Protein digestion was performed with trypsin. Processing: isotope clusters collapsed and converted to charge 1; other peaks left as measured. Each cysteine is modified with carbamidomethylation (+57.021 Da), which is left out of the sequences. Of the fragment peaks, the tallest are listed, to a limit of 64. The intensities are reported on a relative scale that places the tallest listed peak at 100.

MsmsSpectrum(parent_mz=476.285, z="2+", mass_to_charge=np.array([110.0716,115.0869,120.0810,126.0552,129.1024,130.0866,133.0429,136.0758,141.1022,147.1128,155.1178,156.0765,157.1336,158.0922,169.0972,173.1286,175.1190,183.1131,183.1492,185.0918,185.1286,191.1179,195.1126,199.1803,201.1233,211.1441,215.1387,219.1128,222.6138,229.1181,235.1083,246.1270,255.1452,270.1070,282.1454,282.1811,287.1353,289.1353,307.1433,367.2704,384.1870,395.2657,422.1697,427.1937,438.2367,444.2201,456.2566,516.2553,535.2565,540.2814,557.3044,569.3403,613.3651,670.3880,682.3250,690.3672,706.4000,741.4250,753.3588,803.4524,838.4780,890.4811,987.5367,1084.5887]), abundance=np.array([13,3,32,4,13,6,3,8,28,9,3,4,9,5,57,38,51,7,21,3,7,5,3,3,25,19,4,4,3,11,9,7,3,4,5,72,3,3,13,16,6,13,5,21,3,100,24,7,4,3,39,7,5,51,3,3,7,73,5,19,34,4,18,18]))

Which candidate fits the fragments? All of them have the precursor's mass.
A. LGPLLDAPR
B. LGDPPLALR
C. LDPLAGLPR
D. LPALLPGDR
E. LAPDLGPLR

Best fit: D

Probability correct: 99%
What each peak is: int PA-CO = 141.1022 | int AL-CO = 157.1336 | y1-NH3 = 158.0922 | int PA = 169.0972 | y1 = 175.1190 | a2 = 183.1492 | int AL = 185.1286 | b2 = 211.1441 | y4^2 = 222.6138 | int PGD = 270.1070 | b3 = 282.1811 | a4 = 367.2704 | b4 = 395.2657 | y4-NH3 = 427.1937 | y4 = 444.2201 | y5-NH3 = 540.2814 | y5 = 557.3044 | y6 = 670.3880 | y7 = 741.4250 | y8 = 838.4780